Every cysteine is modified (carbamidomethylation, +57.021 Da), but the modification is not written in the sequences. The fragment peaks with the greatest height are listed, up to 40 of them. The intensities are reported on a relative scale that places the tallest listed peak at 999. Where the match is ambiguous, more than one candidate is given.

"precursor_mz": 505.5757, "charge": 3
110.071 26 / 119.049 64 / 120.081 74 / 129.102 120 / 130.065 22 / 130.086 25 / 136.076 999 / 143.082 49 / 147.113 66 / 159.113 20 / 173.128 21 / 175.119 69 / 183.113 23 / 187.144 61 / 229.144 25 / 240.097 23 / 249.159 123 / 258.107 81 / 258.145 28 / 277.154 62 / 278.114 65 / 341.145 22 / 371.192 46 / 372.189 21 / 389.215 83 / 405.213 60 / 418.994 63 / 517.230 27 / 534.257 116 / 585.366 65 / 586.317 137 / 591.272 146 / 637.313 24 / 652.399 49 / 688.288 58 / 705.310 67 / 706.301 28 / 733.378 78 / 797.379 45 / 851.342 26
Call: YLQEIYNSN(+0.98)NQK
Confidence in the match: high
Not ruled out: nothing close
Modified residues: deamidation on N9; Chemical formula: C66H99N17O24; Theoretical neutral mass: 1513.7049 Da; Matched intensity: 69%; Bond coverage: 7 of 11; Protein match: Fibrinogen gamma chain (FGG, P02679); Location: 135-146; Observed mass: 1513.705 Da; Residues whose order the peaks leave open: Y1-L2, I5-Y6, S8-N9, N10-Q11
Ion assignments: 129.10 [y1-H2O] | 130.09 [y1-NH3] | 136.08 [immonium Y] | 147.11 [y1] | 240.10 [internal-QE-H2O] | 249.16 [a2] | 258.11 [internal-QE] | 258.15 [y2-NH3] | 277.15 [b2] | 278.11 [internal-YN] | 371.19 [internal-LQE] | 372.19 [y3-NH3] | 389.22 [y3] | 405.21 [b3] | 517.23 [b4-NH3] | 534.26 [b4] | 591.27 [y5] | 688.29 [y6-NH3] | 705.31 [y6]

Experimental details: The sample was taken from Homo sapiens. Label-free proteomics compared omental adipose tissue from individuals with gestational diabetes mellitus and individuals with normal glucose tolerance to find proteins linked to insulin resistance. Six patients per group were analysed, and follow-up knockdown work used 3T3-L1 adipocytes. Recorded for this sample: material: omental adipose tissue; method: label-free, Q Exactive. For digestion, trypsin was used. The fragments were produced by HCD.